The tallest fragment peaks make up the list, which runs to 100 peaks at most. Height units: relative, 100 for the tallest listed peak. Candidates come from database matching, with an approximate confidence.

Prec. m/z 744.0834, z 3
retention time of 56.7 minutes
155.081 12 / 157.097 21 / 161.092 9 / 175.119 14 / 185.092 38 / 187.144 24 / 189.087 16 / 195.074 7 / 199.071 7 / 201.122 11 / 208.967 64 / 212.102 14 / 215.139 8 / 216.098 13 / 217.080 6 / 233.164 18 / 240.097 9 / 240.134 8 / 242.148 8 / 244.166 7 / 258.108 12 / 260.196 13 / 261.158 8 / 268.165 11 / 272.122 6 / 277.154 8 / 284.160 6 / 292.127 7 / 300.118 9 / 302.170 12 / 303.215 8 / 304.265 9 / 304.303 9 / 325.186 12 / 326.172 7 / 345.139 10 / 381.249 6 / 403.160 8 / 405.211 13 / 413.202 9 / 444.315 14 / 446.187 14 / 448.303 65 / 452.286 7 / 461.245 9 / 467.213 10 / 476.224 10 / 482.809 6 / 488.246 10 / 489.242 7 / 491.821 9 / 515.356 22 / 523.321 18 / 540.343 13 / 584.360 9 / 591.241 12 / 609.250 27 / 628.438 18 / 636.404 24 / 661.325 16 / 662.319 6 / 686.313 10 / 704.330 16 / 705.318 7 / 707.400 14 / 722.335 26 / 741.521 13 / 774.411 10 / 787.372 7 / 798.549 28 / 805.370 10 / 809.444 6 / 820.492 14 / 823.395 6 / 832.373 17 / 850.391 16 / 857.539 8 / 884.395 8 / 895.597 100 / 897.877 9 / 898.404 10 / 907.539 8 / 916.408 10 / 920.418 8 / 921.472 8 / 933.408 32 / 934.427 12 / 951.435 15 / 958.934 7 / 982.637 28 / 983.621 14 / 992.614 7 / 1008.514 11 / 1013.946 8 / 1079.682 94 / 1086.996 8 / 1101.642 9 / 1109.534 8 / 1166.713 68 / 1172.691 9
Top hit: TSEQYLQTISPSPGLLAALLK 99%
Molecular formula: C101H168N24O32; Calculated mass: 2229.2256 Da; Precursor mass error: +1.2 ppm; Cleavages seen: 17 of 20; Species: Toxoplasma gondii; Order taken from the database: T1-S2, E3-Q4, L20-K21
Fragment matches:
895.597	y9
1079.682	y11
1166.713	y12
448.303	y9^2+
185.092	int. SP
982.637	y10
798.549	y8
609.250	b5
722.335	b6
187.144	y3^2+
515.356	y5
157.097	int. SP-CO
628.438	y6
523.321	int. PGLLAA
832.373	b7-H2O
850.391	b7
704.330	b6-H2O
189.087	b2
951.435	b8
444.315	y4
446.187	b4
405.211	int. QYL
741.521	y7
260.196	y2
540.343	y11^2+
591.241	b5-H2O
934.427	b8-NH3
302.170	int. TIS
258.108	int. EQ
155.081	int. PG
201.122	int. IS
268.165	int. PGL
345.139	int. SEQ
161.092	a2
491.821	y10^2+
240.097	int. EQ-H2O
300.118	b3-H2O
242.148	int. LQ
277.154	int. YL
215.139	int. TI
452.286	int. PGLLA
199.071	int. SE-H2O
705.318	b6-NH3
292.127	int. QY
272.122	int. SPS
217.080	int. SE
482.809	y10-H2O^2+
284.160	int. TIS-H2O
381.249	int. PGLL

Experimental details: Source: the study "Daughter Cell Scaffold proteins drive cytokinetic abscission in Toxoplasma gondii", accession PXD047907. Sampled organism(s): Toxoplasma gondii GT1. Proteins were proteolysed with trypsin. Analysis was carried out on Q Exactive.